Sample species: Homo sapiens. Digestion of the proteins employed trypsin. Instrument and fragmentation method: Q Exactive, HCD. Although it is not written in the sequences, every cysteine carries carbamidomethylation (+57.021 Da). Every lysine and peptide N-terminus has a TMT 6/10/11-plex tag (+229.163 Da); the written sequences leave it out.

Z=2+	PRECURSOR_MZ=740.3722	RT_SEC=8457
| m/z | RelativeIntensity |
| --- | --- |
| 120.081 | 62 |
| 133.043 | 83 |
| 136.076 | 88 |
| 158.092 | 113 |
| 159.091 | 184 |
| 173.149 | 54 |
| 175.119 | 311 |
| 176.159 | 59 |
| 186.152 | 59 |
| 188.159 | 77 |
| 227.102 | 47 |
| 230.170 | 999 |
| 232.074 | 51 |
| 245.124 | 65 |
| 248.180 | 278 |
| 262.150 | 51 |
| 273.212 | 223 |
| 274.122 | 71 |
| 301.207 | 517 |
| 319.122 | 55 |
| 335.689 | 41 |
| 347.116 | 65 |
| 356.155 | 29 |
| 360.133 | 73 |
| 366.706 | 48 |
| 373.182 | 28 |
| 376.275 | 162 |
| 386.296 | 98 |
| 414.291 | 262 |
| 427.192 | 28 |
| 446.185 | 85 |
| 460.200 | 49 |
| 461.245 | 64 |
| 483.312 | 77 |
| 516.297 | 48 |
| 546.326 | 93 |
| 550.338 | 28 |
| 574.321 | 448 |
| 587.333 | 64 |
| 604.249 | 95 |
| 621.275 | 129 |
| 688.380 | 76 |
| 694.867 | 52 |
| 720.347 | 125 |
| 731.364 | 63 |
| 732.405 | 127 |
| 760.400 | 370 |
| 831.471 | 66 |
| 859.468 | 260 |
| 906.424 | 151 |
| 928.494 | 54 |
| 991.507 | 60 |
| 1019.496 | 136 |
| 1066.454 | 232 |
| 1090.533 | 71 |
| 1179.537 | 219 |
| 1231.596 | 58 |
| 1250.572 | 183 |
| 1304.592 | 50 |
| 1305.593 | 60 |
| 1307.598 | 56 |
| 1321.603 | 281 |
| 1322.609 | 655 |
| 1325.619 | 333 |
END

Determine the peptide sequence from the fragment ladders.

Charge 2+ and m/z 740.3722 put the neutral mass of the precursor at 1478.730 Da.

With water plus a proton (19.018) as the starting point, the y ladder from the C-terminus reads:
y1 175.119: +156.101 = R
y2 262.150: +87.031 = S
y4 461.245: +199.095 = a gap that may be A + Q (this step gives no order)
y5 621.275: +160.030 = C(+57.02)
y6 720.347: +99.072 = V
y7 906.424: +186.077 = W
y8 1066.454: +160.030 = C(+57.02)
y9 1179.537: +113.083 = L/I
MH+ exceeds the last y ion by 300.20, corresponding to A with the terminal +229.16

The b ions, taken from the N-terminus, build up from a proton (1.007):
b1 301.207: +300.200 = A with the terminal +229.16
b2 414.291: +113.084 = L/I
b3 574.321: +160.030 = C(+57.02)
b4 760.400: +186.079 = W
b5 859.468: +99.068 = V
b6 1019.496: +160.028 = C(+57.02)
b7 1090.533: +71.037 = A
From the end of the b ladder to the whole peptide (MH+, less water): 371.19 = an unassigned stretch

Given the precursor mass, the b ion at 1090.533 and the y ion at 262.150 break bonds that are 128.06 apart: Q

The matching peptide is ALCWVCAQSR; 1478.733 Da is its calculated mass. Telling L from I takes more than these masses.

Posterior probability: 99%
Identified fragments:
133.043  Imm-C(cam)
158.092  y1-NH3
159.091  Imm-W
175.119  y1
230.170  tag ion
232.074  internal CA
245.124  y2-NH3
262.150  y2
273.212  a1
274.122  internal LC
301.207  b1
319.122  internal CW-CO
347.116  internal CW
360.133  internal CAQ
373.182  y3-NH3
386.296  a2
414.291  b2
446.185  internal CWV
460.200  internal LCW
461.245  y4
546.326  a3
574.321  b3
604.249  y5-NH3
621.275  y5
720.347  y6
731.364  parent-H2O^2
732.405  a4
760.400  b4
831.471  a5
859.468  b5
906.424  y7
991.507  a6
1019.496  b6
1066.454  y8
1090.533  b7
1179.537  y9